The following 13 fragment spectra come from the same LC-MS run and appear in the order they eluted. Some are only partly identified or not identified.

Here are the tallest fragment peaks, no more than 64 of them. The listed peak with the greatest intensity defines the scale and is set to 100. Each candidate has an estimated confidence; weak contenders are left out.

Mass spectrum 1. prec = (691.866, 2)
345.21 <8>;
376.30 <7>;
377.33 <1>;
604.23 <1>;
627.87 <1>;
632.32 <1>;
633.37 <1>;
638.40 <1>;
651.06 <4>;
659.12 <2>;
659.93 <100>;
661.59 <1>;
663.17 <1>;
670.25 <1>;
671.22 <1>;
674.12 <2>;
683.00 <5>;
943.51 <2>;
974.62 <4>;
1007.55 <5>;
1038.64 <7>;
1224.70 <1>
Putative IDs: {"[TMT6plex]-N[Deamidated]ASEM[Oxidation]IDK[TMT6plex]": 0.85, "[TMT6plex]-DAC[Carbamidomethyl]RM[Oxidation]QK[TMT6plex]": 0.10}
The evidence is split between these peptides.
PTMs: a TMT 6/10/11-plex tag on the N-terminus, deamidation on N1, oxidation on M5 and a TMT 6/10/11-plex tag on K8; Monoisotopic mass: 1381.7165 Da; Matched intensity: 21%
Explained peaks (top candidate): 345.21 b1 | 376.30 y1 | 377.33 y1 M+1 | 632.32 b4 | 683.00 parent-H2O²⁺ | 1007.55 b7 | 1038.64 y7

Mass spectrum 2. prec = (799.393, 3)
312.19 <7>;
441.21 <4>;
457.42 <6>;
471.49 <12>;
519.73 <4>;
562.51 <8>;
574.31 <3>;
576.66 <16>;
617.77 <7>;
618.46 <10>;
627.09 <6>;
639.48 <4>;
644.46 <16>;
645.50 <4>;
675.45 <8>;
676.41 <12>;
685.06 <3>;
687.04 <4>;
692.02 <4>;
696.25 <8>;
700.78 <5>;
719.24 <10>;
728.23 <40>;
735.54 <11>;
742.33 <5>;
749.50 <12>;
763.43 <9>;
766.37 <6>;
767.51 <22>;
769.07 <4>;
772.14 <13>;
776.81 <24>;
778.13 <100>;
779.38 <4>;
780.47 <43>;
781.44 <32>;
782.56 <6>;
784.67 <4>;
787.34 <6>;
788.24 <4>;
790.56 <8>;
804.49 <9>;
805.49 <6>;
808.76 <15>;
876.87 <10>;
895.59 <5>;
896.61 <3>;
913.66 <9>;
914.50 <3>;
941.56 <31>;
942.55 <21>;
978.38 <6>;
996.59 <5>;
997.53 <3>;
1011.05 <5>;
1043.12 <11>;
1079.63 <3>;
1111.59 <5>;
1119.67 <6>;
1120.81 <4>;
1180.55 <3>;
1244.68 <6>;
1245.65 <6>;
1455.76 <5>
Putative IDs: {"[TMT6plex]-ATLEC[Carbamidomethyl]HPLTM[Oxidation]TDPIEEHR as its M+1 isotope": 0.99}
PTMs: a TMT 6/10/11-plex tag on the N-terminus, carbamidomethylation on C5 and oxidation on M10; Monoisotopic mass: 2394.1511 Da; Matched intensity: 41%
Explained peaks: 312.19 y2 | 441.21 y3 | 471.49 b6²⁺ | 576.66 b8²⁺ | 627.09 b9²⁺ | 644.46 b4 | 645.50 b4 M+1 | 719.24 y12-H2O²⁺ or y12-NH3²⁺ | 728.23 y12²⁺ | 763.43 y6-NH3 | 780.47 y6 | 804.49 b5 | 805.49 b5 M+1 | 808.76 b12²⁺ | 876.87 y14²⁺ | 895.59 y7 | 896.61 y7 M+1 | 913.66 b14²⁺ | 941.56 b6 | 942.55 b6 M+1 | 996.59 y8 | 1244.68 y10

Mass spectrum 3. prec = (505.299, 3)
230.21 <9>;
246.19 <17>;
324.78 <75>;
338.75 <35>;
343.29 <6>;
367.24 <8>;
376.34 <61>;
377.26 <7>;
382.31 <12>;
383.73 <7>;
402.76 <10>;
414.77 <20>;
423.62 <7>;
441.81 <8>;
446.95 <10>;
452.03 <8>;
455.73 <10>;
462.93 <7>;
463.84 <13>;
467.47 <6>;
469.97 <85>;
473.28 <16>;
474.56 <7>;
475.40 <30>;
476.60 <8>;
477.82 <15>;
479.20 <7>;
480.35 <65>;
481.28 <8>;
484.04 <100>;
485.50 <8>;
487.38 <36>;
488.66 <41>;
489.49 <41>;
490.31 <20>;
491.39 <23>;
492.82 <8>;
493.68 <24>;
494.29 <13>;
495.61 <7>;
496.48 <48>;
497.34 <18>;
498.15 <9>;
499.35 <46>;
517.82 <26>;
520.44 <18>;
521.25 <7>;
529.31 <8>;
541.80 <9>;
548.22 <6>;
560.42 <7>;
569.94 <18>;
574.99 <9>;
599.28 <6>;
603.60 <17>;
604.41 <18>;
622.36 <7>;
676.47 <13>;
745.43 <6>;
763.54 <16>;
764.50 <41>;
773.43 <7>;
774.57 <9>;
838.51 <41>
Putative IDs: {"[TMT6plex]-IHPVST[Formyl]M[Oxidation]VK[TMT6plex]": 0.85, "[TMT6plex]-IHPVS[Formyl]TM[Oxidation]VK[TMT6plex]": 0.05}
The site of the modification is ambiguous.
PTMs: a TMT 6/10/11-plex tag on the N-terminus, formylation on T6, oxidation on M7 and a TMT 6/10/11-plex tag on K9; Monoisotopic mass: 1512.8740 Da; Matched intensity: 34%
Explained peaks (top candidate): 338.75 b4²⁺ | 343.29 b1 | 376.34 y1 | 377.26 y1 M+1 | 382.31 b5²⁺ | 446.95 b6²⁺ | 475.40 y2 | 480.35 b2 | 481.28 b2 M+1 | 499.35 parent-H2O³⁺ | 517.82 y7²⁺ | 520.44 b7²⁺ | 569.94 b8²⁺ | 604.41 y3-H2O | 622.36 y3 | 676.47 b4 | 745.43 b5-H2O | 763.54 b5 | 838.51 y5

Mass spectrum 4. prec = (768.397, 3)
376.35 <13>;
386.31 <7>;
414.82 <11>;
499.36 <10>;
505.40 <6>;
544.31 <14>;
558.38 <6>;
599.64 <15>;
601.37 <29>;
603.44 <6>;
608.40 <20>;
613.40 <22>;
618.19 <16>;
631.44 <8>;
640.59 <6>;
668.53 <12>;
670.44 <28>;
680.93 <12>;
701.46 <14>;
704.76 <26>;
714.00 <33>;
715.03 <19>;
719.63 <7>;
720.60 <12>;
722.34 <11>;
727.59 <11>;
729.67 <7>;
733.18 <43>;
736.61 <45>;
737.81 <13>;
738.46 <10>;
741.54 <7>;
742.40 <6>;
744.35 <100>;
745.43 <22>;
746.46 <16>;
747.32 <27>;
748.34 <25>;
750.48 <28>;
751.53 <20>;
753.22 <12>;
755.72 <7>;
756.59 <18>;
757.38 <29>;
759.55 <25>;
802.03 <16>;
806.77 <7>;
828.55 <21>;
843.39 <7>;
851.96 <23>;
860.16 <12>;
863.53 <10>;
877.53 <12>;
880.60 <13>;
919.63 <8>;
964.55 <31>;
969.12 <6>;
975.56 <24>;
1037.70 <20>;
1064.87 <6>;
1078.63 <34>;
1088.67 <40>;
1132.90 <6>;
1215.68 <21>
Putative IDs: {"[TMT6plex]-Q[Deamidated]QAAQAFIHNSLYGPGTNR": 0.60, "[TMT6plex]-QQ[Deamidated]AAQAFIHNSLYGPGTNR": 0.30, "[TMT6plex]-QQAAQ[Deamidated]AFIHNSLYGPGTNR": 0.05}
The site of the modification is ambiguous.
Explained peaks (top candidate): 544.31 y5 | 558.38 b3 | 601.37 y6 | 608.40 y11²⁺ | 613.40 b9²⁺ | 670.44 b10²⁺ | 714.00 b11²⁺ | 738.46 y13²⁺ | 757.38 b5 | 828.55 b6 | 851.96 b13²⁺ | 877.53 y8 | 880.60 b14²⁺ | 964.55 y9 | 975.56 b7 | 1078.63 y10 | 1088.67 b8 | 1215.68 y11

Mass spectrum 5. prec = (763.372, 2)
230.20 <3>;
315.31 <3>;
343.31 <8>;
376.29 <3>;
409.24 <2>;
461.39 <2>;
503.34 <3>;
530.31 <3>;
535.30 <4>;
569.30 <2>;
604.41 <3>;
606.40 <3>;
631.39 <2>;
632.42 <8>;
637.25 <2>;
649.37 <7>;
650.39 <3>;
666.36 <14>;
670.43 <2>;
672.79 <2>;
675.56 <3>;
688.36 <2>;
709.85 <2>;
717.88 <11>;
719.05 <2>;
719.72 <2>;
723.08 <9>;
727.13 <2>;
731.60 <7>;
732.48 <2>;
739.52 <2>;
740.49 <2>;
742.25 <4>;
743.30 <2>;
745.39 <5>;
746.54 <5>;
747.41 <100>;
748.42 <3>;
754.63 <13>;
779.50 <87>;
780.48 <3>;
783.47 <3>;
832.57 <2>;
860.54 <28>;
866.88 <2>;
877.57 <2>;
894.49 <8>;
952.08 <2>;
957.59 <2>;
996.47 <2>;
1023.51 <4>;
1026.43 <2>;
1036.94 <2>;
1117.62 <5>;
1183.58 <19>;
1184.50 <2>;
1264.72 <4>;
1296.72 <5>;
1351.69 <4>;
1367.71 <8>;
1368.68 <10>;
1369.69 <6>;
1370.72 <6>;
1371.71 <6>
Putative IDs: {"[TMT6plex]-LC[Carbamidomethyl]Q[Deamidated]DLPC[Carbamidomethyl]FSR": 0.99}
PTMs: a TMT 6/10/11-plex tag on the N-terminus, carbamidomethylation on C2, deamidation on Q3 and carbamidomethylation on C7; Monoisotopic mass: 1524.7268 Da; Matched intensity: 70%
Explained peaks: 315.31 a1 | 343.31 b1 | 409.24 y3 | 503.34 b2 | 569.30 y4 | 604.41 a3 | 632.42 b3 | 649.37 y5-NH3 | 650.39 y5-NH3 M+1 | 666.36 y5 | 747.41 b4 | 748.42 b4 M+1 | 754.63 parent-H2O²⁺ | 779.50 y6 | 780.48 y6 M+1 | 860.54 b5 | 894.49 y7 | 957.59 b6 | 1023.51 y8 | 1117.62 b7 | 1183.58 y9 | 1184.50 y9 M+1 | 1264.72 b8 | 1351.69 b9

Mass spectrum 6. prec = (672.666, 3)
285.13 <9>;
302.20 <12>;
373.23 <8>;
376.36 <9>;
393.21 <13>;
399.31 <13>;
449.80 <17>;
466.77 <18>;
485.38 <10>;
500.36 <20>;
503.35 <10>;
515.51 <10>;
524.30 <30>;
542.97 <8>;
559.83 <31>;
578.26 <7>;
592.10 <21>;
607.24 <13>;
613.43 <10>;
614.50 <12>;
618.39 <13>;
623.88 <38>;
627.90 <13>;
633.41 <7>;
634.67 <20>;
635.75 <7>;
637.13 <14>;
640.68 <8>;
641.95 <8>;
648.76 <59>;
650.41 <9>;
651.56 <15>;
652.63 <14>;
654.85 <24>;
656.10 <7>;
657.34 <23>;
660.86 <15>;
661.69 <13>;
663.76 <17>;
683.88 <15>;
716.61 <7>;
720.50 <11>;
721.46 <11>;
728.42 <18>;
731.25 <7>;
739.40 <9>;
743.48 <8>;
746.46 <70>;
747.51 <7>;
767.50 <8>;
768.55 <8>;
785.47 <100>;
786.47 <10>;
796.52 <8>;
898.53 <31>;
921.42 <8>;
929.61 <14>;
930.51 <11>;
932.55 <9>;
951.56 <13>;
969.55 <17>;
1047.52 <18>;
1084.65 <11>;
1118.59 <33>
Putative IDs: {"[TMT6plex]-IC[Carbamidomethyl]DQWDALGS[Formyl]LTHSR": 0.90}
PTMs: a TMT 6/10/11-plex tag on the N-terminus, carbamidomethylation on C2 and formylation on S10; Monoisotopic mass: 2014.9734 Da; Matched intensity: 47%
Explained peaks: 393.21 y7²⁺ | 399.31 y3 | 449.80 y8²⁺ | 485.38 b2-H2O or y9²⁺ | 500.36 y4 | 503.35 b2 | 542.97 y10²⁺ | 559.83 b7²⁺ | 613.43 y5 | 618.39 b3 | 728.42 y6 | 746.46 b4 | 747.51 b4 M+1 | 767.50 y7-H2O | 785.47 y7 | 786.47 y7 M+1 | 898.53 y8 | 921.42 b14²⁺ | 932.55 b5 | 951.56 y9-H2O | 969.55 y9 | 1047.52 b6 | 1084.65 y10 | 1118.59 b7

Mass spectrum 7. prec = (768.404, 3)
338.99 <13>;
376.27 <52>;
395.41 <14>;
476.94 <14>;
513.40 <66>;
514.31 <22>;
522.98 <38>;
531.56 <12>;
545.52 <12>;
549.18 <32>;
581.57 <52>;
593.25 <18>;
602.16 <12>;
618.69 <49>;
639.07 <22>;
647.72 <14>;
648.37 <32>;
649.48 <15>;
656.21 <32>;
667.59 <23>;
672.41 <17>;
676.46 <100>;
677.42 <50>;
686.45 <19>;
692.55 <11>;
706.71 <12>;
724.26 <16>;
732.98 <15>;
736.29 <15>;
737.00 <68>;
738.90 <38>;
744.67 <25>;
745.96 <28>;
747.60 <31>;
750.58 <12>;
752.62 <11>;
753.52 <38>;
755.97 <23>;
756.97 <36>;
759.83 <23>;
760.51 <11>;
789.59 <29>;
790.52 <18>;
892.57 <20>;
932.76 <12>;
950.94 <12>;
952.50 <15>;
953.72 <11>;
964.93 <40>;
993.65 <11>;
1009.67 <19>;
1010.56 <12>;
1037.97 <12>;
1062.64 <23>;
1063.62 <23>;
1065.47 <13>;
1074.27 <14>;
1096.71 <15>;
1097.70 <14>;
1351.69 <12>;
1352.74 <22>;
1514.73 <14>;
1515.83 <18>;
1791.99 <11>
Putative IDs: {"[TMT6plex]-TFAVDETS[Formyl]VSGYIYHK[TMT6plex]": 0.60, "[TMT6plex]-TFAVDETSVS[Formyl]GYIYHK[TMT6plex]": 0.25, "another sequence or form": 0.15}
The site of the modification is ambiguous.
Explained peaks (top candidate): 338.99 y3²⁺ | 376.27 y1 | 395.41 y4²⁺ | 476.94 y5²⁺ | 513.40 y2 | 514.31 y2 M+1 | 549.18 y7²⁺ or b3 | 639.07 b10-H2O²⁺ | 648.37 b4 | 649.48 b4 M+1 | 656.21 y9²⁺ | 667.59 b11-H2O²⁺ | 676.46 y3 | 677.42 y3 M+1 | 706.71 y10²⁺ | 789.59 y4 | 790.52 y4 M+1 | 892.57 b6 | 952.50 y5 | 964.93 b15²⁺ | 993.65 b7 | 1009.67 y6 | 1010.56 y6 M+1 | 1096.71 y7 | 1351.69 b11 | 1514.73 b12

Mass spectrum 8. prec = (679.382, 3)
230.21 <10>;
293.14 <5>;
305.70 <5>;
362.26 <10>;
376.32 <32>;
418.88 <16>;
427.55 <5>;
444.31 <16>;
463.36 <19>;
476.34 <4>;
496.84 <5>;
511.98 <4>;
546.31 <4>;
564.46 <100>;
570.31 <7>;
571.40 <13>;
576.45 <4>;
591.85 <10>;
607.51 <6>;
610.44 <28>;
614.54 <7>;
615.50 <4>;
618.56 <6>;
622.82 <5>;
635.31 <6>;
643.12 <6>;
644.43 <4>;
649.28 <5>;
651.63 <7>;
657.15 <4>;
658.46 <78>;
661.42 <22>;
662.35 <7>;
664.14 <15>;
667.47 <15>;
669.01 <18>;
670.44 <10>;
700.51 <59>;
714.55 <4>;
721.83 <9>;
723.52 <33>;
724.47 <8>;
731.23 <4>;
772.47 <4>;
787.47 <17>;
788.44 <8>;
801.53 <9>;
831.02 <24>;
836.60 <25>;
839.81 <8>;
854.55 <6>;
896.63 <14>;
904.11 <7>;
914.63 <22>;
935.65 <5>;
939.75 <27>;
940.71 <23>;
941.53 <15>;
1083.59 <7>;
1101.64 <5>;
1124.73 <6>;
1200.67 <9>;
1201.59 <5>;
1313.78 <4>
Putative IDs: {"[TMT6plex]-DLLEPGC[Carbamidomethyl]SVLLN[Ammonia-loss]HK[TMT6plex]": 0.75, "another sequence or form": 0.25}
Explained peaks: 362.26 y4²⁺ | 376.32 y1 | 418.88 y5²⁺ | 511.98 y7²⁺ | 571.40 b3 | 591.85 y8²⁺ or b9-H2O²⁺ | 610.44 y3 | 669.01 y10²⁺ | 700.51 b4 | 723.52 y4 | 831.02 b13²⁺ | 836.60 y5 | 854.55 b6 | 935.65 y6 | 1083.59 b8-H2O | 1101.64 b8 | 1200.67 b9 | 1201.59 b9 M+1 | 1313.78 b10

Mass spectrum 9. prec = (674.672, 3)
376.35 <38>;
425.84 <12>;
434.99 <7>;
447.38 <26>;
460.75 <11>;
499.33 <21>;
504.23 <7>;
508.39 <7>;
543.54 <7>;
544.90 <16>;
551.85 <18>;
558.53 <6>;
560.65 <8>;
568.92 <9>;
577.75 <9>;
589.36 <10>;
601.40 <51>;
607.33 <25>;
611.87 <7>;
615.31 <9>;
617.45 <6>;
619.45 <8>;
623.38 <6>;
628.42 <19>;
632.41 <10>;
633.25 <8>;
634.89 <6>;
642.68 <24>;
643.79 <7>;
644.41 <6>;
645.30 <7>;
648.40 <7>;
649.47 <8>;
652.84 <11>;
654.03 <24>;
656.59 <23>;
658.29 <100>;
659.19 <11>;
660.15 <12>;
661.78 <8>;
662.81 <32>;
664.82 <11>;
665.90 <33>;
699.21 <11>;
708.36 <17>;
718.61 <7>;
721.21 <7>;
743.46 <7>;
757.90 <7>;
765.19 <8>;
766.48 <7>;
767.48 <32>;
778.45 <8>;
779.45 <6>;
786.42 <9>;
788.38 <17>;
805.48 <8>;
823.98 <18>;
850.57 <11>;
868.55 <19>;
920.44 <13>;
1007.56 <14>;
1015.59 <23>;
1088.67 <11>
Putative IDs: {"[TMT6plex]-GYGFITFSDSE[Dehydrated]C[Carbamidomethyl]AK[TMT6plex]": 0.35, "[TMT6plex]-GYGFITFSDS[Dehydrated]EC[Carbamidomethyl]AK[TMT6plex]": 0.30, "[TMT6plex]-GYGFITFSD[Dehydrated]SEC[Carbamidomethyl]AK[TMT6plex]": 0.25}
The site of the modification is ambiguous.
Explained peaks (top candidate): 376.35 y1 | 447.38 y2 | 460.75 y6²⁺ | 499.33 b7-H2O²⁺ | 504.23 y7²⁺ | 508.39 b7²⁺ | 551.85 b8²⁺ | 568.92 y8-H2O²⁺ | 577.75 y8²⁺ | 589.36 y3-H2O | 607.33 y3 | 619.45 y9-H2O²⁺ | 628.42 y9²⁺ | 652.84 b10²⁺ | 708.36 b11²⁺ | 767.48 b5 | 788.38 b12²⁺ or y5-NH3 | 805.48 y5 | 823.98 b13²⁺ | 850.57 b6-H2O | 868.55 b6 or y13²⁺ | 920.44 y6 | 1007.56 y7 | 1015.59 b7

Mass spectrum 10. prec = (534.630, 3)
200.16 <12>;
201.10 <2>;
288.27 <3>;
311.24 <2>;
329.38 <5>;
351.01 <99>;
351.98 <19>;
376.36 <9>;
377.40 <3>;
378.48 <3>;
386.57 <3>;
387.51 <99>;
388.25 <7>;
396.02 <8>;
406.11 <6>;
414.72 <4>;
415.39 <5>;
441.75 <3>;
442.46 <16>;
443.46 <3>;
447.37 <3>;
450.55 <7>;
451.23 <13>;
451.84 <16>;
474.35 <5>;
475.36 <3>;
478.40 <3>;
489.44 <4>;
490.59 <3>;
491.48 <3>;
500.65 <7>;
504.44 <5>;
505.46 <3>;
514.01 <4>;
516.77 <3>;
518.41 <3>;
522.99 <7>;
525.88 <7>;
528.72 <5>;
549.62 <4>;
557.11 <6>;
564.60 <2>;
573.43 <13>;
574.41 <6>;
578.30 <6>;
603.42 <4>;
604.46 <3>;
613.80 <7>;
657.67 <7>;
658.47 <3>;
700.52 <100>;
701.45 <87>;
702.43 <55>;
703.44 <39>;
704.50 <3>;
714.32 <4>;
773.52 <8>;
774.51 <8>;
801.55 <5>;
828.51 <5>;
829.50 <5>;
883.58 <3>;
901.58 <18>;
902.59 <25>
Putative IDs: {"[TMT6plex]-LVMEAQPEWLR as its M+1 isotope": 0.99}
PTMs: a TMT 6/10/11-plex tag on the N-terminus; Monoisotopic mass: 1599.8646 Da; Matched intensity: 47%
Explained peaks: 288.27 y2 | 351.01 y5²⁺ | 387.51 b5²⁺ | 442.46 b2 or b6-H2O²⁺ | 451.23 b6²⁺ | 474.35 y3 | 573.43 b3 | 574.41 b3 M+1 | 603.42 y4 | 700.52 y5 | 773.52 b5 | 828.51 y6 | 883.58 b6-H2O | 901.58 b6

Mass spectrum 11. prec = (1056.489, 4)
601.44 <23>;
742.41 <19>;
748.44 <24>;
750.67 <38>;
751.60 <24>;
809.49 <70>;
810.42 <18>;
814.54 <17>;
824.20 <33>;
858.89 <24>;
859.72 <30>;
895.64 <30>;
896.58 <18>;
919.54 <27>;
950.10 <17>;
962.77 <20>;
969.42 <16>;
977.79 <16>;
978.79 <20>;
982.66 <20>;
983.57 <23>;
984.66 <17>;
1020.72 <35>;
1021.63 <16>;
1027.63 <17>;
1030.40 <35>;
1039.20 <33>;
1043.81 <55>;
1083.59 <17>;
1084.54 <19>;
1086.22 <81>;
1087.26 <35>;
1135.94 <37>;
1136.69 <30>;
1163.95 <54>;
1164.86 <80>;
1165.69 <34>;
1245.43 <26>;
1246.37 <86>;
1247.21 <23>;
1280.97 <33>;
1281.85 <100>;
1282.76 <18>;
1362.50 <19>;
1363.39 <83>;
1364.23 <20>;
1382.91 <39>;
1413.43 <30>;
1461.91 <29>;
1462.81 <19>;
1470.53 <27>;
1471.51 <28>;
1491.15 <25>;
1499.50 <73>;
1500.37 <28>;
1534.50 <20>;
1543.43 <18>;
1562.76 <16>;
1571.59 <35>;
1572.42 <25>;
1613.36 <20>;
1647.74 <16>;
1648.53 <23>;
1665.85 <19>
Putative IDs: {"[TMT6plex]-LSGNM[Oxidation]FSTGSGNTYAYGVMDSGYRPN[Deamidated]LSPEEAYDLGR": 0.90}
PTMs: a TMT 6/10/11-plex tag on the N-terminus, oxidation on M5 and deamidation on N26; Monoisotopic mass: 4221.9098 Da; Matched intensity: 28%
Explained peaks: 601.44 b4 | 748.44 b5 | 809.49 y14²⁺ | 895.64 b6 | 896.58 b6 M+1 | 919.54 y16²⁺ | 982.66 b7 | 1020.72 y18²⁺ | 1083.59 b8 | 1086.22 y19²⁺ | 1135.94 y20²⁺ | 1163.95 y21²⁺ | 1280.97 y23²⁺ | 1413.43 y25²⁺ | 1461.91 y13 | 1462.81 y13 M+1 | 1470.53 y26²⁺

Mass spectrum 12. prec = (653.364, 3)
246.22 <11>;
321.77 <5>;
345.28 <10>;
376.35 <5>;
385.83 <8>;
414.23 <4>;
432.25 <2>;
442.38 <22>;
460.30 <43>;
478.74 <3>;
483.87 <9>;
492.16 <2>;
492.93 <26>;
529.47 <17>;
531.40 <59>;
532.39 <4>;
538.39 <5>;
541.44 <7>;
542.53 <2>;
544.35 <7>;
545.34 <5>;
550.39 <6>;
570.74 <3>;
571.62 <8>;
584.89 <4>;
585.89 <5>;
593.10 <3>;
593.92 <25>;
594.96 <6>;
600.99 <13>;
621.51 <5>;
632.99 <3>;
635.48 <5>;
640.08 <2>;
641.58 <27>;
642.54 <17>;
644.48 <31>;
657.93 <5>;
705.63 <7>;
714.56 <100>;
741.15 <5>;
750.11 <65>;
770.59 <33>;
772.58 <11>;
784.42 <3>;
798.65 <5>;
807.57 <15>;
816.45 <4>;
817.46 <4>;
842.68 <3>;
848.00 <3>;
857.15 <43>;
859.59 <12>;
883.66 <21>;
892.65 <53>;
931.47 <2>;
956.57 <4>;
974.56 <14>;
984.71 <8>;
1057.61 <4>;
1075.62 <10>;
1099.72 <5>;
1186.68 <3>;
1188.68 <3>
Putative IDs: {"[TMT6plex]-N[Deamidated]ALLQLTDSQIADVAR": 0.95}
PTMs: a TMT 6/10/11-plex tag on the N-terminus and deamidation on N1; Monoisotopic mass: 1957.0683 Da; Matched intensity: 78%
Explained peaks: 246.22 y2 | 345.28 y3 or b1 | 442.38 y4-H2O or b6²⁺ | 460.30 y4 | 492.93 b7²⁺ | 529.47 b3 | 531.40 y5 | 532.39 y5 M+1 | 538.39 y10²⁺ | 541.44 b8-H2O²⁺ | 550.39 b8²⁺ | 584.89 b9-H2O²⁺ | 593.92 b9²⁺ | 644.48 y6 | 657.93 b10²⁺ | 714.56 b11²⁺ | 750.11 b12²⁺ | 770.59 b5 | 772.58 y7 | 807.57 y15²⁺ or b13²⁺ | 857.15 b14²⁺ | 859.59 y8 | 883.66 b6 | 892.65 b15²⁺ | 974.56 y9 | 984.71 b7 | 1057.61 y10-H2O | 1075.62 y10 | 1099.72 b8 | 1186.68 b9 | 1188.68 y11

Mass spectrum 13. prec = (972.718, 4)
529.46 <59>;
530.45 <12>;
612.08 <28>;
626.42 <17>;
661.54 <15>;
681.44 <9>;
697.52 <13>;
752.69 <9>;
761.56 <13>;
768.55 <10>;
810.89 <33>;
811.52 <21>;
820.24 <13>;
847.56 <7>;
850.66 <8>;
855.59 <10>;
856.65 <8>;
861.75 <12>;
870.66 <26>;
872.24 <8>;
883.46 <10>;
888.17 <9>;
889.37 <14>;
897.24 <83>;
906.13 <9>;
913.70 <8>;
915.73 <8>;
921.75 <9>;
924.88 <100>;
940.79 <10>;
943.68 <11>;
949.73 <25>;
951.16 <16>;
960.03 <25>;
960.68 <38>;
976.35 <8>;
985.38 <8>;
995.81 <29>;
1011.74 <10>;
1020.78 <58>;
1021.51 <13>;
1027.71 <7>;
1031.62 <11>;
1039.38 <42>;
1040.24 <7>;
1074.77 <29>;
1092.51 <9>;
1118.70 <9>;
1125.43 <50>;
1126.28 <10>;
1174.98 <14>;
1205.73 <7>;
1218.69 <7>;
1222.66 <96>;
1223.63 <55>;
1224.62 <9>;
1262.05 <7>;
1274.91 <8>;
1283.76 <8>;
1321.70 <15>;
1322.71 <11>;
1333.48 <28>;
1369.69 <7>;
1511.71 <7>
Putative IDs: {"[TMT6plex]-VTVPSC[Carbamidomethyl]SASSC[Carbamidomethyl]SSVTASAAPGTASLVPDYWIDGSNR as its M+1 isotope": 0.98}
PTMs: a TMT 6/10/11-plex tag on the N-terminus, carbamidomethylation on C6 and carbamidomethylation on C11; Monoisotopic mass: 3885.8352 Da; Matched intensity: 63%
Explained peaks: 529.46 b3 | 530.45 b3 M+1 | 612.08 y10²⁺ | 626.42 b4 | 661.54 y6 or y11²⁺ | 855.59 b6-H2O | 924.88 y17²⁺ | 951.16 y18-H2O²⁺ | 960.03 y18²⁺ | 960.68 b7 | 985.38 b18²⁺ | 995.81 y19²⁺ | 1011.74 b19-H2O²⁺ | 1020.78 b19²⁺ | 1031.62 b8 | 1039.38 y20²⁺ | 1074.77 y21²⁺ | 1118.70 b9 | 1125.43 y9 or y22²⁺ | 1174.98 y23²⁺ or b23-H2O²⁺ | 1205.73 b10 | 1222.66 y10 | 1223.63 y10 M+1 | 1262.05 y25²⁺ | 1274.91 b25-H2O²⁺ | 1283.76 b25²⁺ | 1321.70 y11 | 1322.71 y11 M+1 | 1333.48 b26²⁺

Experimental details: The material is from Homo sapiens. Sample details: run type: fraction series; strain: Jurkat; material: cells; health: T-cell acute lymphoblastic leukemia cell line; time: 4 hours; tmt channels: vehicle (DMSO) x3, ALV1 1 µM, ALV2 1 µM; fraction: 17. Protein digestion was performed with trypsin. The spectra come from Orbitrap Fusion Lumos, and fragmentation was by CID. The fragment scans are low resolution (about ±0.5 m/z).